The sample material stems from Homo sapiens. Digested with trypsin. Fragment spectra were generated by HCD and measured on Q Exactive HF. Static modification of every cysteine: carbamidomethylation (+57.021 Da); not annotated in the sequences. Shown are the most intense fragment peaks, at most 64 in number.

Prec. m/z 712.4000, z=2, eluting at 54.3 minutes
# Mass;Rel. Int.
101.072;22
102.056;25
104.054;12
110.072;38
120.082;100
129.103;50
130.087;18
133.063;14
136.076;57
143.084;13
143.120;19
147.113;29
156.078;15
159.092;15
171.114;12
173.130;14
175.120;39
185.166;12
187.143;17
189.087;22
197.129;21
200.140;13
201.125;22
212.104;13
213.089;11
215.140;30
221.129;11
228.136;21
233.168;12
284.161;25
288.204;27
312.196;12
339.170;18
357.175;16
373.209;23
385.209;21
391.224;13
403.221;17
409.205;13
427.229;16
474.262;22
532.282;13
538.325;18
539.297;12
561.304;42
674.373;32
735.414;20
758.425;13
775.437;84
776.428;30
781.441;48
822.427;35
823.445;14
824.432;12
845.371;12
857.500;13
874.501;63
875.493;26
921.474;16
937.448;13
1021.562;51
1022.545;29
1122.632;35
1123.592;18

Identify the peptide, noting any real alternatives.
STLTFVTLSGELR 0.99

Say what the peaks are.
175.120: y(1)+, 288.204: y(2)+, 474.262: y(4)+, 561.304: y(5)+, 674.373: y(6)+, 775.437: y(7)+, 874.501: y(8)+, 1021.562: y(9)+, 1122.632: y(10)+, 189.087: b(2)+, 403.221: b(4)+, 284.161: b(3)-H2O+, 385.209: b(4)-H2O+, 532.282: b(5)-H2O+, 102.056: imm. E, 120.082: imm. F

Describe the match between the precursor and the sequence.
Theory gives m/z 712.3932; the error is then +9.5 ppm.

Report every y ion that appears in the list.
y1, y2, y4, y5, y6, y7, y8, y9 and y10.